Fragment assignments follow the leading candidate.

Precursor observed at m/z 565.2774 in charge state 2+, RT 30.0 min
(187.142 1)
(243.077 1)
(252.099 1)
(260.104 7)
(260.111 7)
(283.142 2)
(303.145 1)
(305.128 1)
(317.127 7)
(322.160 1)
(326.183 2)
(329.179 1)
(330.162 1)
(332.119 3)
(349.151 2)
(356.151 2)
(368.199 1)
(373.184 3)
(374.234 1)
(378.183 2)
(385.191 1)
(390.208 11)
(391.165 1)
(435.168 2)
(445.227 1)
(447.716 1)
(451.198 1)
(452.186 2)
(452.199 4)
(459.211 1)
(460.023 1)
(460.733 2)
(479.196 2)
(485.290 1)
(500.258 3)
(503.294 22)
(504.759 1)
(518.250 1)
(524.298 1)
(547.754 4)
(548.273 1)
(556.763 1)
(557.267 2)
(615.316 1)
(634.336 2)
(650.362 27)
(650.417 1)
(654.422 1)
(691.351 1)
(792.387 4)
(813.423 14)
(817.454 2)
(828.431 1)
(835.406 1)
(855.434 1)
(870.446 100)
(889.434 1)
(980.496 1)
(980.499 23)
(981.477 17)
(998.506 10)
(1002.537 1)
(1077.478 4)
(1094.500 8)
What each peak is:
390.208 → y3+
503.294 → y4+
650.362 → y5+
813.423 → y6+
870.446 → y7+
998.506 → y8+
260.104 → b2+
317.127 → b3+
373.184 → y3-NH3+
980.496 → y8-H2O+
981.477 → y8-NH3+
243.077 → b2-NH3+
556.763 → prec-NH3++
329.179 → int(LNT)
349.151 → int(QGY)
Sequences that fit:
* MQGYFLNTR - very strong, 99%
Mods: none | Calculated monoisotopic mass: 1128.5386 Da | Precursor error: +1.4 ppm | Explained intensity: 66% | Bond coverage: 6 of 8 | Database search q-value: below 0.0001 | Species: Brucella abortus | Precursor neutral mass: 1128.540 Da | Order taken from the database: N7-R9

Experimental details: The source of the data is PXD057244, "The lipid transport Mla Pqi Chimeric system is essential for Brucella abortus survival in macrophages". The sample was sourced from Brucella abortus. Sample conditions: material: cell lysate; extract: Strep-tag affinity pull-down of MpcA (MagStrep XT beads). Digestion: trypsin. Mass spectrometer used: timsTOF Pro.